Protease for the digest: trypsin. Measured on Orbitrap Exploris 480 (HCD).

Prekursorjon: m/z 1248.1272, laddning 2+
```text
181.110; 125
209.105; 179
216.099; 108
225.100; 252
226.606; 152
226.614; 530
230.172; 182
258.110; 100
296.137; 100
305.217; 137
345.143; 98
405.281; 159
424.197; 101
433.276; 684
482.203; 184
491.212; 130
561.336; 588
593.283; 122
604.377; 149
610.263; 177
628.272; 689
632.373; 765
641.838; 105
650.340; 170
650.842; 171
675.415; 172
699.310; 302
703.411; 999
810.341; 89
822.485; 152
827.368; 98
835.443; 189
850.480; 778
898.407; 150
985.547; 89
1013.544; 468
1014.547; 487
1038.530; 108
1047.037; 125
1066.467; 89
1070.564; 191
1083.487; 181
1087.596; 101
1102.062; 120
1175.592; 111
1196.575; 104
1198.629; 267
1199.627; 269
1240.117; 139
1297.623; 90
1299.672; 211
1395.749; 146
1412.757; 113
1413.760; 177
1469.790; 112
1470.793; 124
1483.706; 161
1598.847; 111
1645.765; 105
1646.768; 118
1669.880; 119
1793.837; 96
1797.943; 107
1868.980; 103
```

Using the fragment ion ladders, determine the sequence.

Precursor m/z 1248.1272, charge 2+, neutral mass 2494.240 Da.

y series | from C-terminus | start H2O + H+ (19.018):
y? 491.212: +472.194 = residues left unassigned
y? 628.272: +137.060 = H
y? 699.310: +71.038 = A
y? 827.368: +128.058 = Q
y? 898.407: +71.039 = A
y? 1083.487: +185.080 = a gap that fits A + N, or G + Q (order open)
y? 1196.575: +113.088 = L/I
y? 1297.623: +101.048 = T
y? 1645.765: +348.142 = residues left unassigned
Difference between MH+ and the last y ion: 849.48 = residues left unassigned

Starting from a proton (1.007), the b series reads from the N-terminus:
b1 433.276: +432.269 = Q with the terminal +304.21
b2 561.336: +128.060 = Q
b3 632.373: +71.037 = A
b4 703.411: +71.038 = A
b5 850.480: +147.069 = F
b6 1013.544: +163.064 = Y
b7 1070.564: +57.020 = G
b8 1198.629: +128.065 = Q
b9 1299.672: +101.043 = T
b10 1412.757: +113.085 = L/I
b11 1469.790: +57.033 = G

Given the precursor mass, the b ion at 1469.790 and the y ion at 898.407 break bonds that are 128.06 apart: Q

Reading, N- to C-terminus: [TMTpro]-QQAAFYGQTLGQAQAH[472.194] (unresolved stretches are given as masses). Each L may be isoleucine.

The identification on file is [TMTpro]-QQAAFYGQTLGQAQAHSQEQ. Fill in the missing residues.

- SQEQ: calculated 472.192, observed 472.194
Peptide mass: 2494.216 Da (calculated).

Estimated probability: 99%
Peaks accounted for: internal AH-CO at 181.110; internal AH at 209.105; internal SQ at 216.099; internal HS at 225.100; y2-H2O at 258.110; internal AHS at 296.137; tag ion at 305.217; internal SQE at 345.143; a1 at 405.281; internal QAHS at 424.197; b1 at 433.276; internal HSQE at 482.203; y4 at 491.212; b2 at 561.336; a3 at 604.377; y5-H2O at 610.263; y5 at 628.272; b3 at 632.373; a4 at 675.415; y6 at 699.310; b4 at 703.411; y7-NH3 at 810.341; a5 at 822.485; y7 at 827.368; b5 at 850.480; y8 at 898.407; a6 at 985.547; b6 at 1013.544; b6 M+1 at 1014.547; y10-NH3 at 1066.467; b7 at 1070.564; y10 at 1083.487; b18-NH3++ at 1102.062; y11 at 1196.575; b8 at 1198.629; b8 M+1 at 1199.627; y12 at 1297.623; b9 at 1299.672; b10 at 1412.757; b10 M+1 at 1413.760; b11 at 1469.790; b11 M+1 at 1470.793; y15 at 1645.765; y15 M+1 at 1646.768